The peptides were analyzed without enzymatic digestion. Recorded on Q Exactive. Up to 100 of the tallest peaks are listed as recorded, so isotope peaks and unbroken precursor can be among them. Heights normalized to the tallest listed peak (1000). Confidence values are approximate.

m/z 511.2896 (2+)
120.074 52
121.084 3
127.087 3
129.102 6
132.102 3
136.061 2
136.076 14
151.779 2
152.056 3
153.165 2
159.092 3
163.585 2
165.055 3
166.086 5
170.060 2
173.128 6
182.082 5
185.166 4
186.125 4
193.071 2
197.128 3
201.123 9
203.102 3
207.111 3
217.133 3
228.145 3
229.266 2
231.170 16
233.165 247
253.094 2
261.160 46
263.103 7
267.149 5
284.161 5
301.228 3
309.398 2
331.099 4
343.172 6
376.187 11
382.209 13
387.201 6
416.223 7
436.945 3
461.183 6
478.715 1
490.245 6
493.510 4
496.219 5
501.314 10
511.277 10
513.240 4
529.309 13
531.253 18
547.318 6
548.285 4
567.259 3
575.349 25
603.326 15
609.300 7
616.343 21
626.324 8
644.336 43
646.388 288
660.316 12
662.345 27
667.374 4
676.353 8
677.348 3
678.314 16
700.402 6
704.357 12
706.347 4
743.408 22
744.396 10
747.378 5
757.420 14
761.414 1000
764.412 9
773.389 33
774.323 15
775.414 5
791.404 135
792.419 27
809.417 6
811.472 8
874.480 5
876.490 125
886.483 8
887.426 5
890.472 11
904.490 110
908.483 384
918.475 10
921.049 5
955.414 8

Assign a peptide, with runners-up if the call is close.
1. LFDARTSLV: secure

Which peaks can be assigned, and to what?
int SL-CO at 173.128, int SL at 201.123, int AR at 228.145, y2 at 231.170, a2 at 233.165, b2 at 261.160, int FD at 263.103, int DAR at 343.172, b3 at 376.187, b7-H2O^2+ at 387.201, int ARTS at 416.223, y5 at 575.349, b5 at 603.326, y6 at 646.388, y7-H2O at 743.408, y7 at 761.414, b7-H2O at 773.389, b7 at 791.404, a8 at 876.490, b8-H2O at 886.483, y8-H2O at 890.472, b8 at 904.490, y8 at 908.483

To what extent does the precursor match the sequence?
Calculated m/z 511.2875 implies an error of +4.2 ppm.

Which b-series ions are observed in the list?
b2, b3, b5, b7 and b8.